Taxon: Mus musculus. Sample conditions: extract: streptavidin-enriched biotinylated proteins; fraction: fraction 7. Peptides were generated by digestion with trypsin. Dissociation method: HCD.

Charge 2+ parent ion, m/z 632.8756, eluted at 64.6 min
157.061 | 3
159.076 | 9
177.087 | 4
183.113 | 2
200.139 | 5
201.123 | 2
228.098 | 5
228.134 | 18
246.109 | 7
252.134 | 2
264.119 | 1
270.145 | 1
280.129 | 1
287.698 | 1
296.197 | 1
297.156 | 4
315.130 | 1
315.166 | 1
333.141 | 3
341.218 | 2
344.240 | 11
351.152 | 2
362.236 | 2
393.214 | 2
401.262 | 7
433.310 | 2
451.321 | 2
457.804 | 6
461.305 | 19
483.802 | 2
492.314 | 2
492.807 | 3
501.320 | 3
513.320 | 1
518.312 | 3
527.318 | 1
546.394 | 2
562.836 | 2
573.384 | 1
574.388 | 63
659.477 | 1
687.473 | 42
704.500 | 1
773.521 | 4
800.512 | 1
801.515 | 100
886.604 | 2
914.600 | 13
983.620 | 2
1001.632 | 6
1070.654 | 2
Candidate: [TMTpro]-GVILNISSAS (almost certain, 99%)
Modified residues: a TMTpro tag on the N-terminus
Chemical formula: C49[13C]7H98N12[15N]2O18
Precursor error: +0.6 ppm
Intensity explained: 83%
Backbone bonds with an ion: 8 of 9
Organism: Mus musculus
Precursor neutral mass: 1263.737 Da
Peptide ends: one end was not made by the enzyme
Residues whose order the peaks leave open: A9-S10
Fragment assignments:
159.08,y2-18
177.09,y2
183.11,int(IS-18)
200.14,int(LN-28)
201.12,int(IS)
228.13,int(LN)
246.11,y3-18
264.12,y3
297.16,int(NIS-18)
315.17,int(NIS)
333.14,y4-18
341.22,int(ILN)
351.15,y4
362.24,b1
433.31,a2
461.31,b2
546.39,a3
574.39,b3
659.48,a4
687.47,b4
773.52,a5
801.52,b5
886.60,a6
914.60,b6
983.62,b7-18
1001.63,b7
1070.65,b8-18